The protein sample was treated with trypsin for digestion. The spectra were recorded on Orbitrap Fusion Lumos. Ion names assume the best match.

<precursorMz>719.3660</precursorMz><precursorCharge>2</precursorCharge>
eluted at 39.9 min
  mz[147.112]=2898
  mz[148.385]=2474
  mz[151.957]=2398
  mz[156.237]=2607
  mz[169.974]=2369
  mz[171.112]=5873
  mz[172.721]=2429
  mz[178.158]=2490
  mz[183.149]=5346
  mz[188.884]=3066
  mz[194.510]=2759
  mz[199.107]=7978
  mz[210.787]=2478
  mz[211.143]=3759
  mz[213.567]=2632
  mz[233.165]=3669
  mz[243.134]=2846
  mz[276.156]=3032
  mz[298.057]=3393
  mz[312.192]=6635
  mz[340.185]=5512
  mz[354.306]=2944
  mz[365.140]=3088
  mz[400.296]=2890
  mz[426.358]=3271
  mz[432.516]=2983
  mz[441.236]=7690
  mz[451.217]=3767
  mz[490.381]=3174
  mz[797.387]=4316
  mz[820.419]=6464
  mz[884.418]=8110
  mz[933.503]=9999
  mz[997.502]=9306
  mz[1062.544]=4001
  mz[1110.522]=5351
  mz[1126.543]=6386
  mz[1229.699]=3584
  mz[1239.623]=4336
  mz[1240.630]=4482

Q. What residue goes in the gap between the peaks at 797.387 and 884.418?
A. The spacing of 87.031 matches serine (S), whose residue mass is 87.032.

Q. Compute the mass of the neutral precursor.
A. Mass (neutral) 1436.717 Da, computed as (m/z − 1.00728) × 2.

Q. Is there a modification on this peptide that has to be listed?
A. Yes, as follows: oxidation on M8.

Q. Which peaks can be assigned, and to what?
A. 933.503 y8-CH4SO; 997.502 y8; 884.418 y7; 199.107 b2; 441.236 b4; 312.192 b3; 820.419 y7-CH4SO; 1126.543 y9; 171.112 a2; 340.185 PLE internal; 1240.630 y10 isotope; 1239.623 y10; 797.387 y6; 1062.544 y9-CH4SO; 276.156 y2; 147.112 y1

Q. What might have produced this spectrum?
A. TPLELSFM[Oxidation]QVEK
Confidence: near certain
Lower-ranked matches: none found

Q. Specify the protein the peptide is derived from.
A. Transcription termination/antitermination protein NusG (nusG, A5FIK1), residues 171 to 182.

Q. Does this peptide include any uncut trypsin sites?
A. Missed cleavages: none.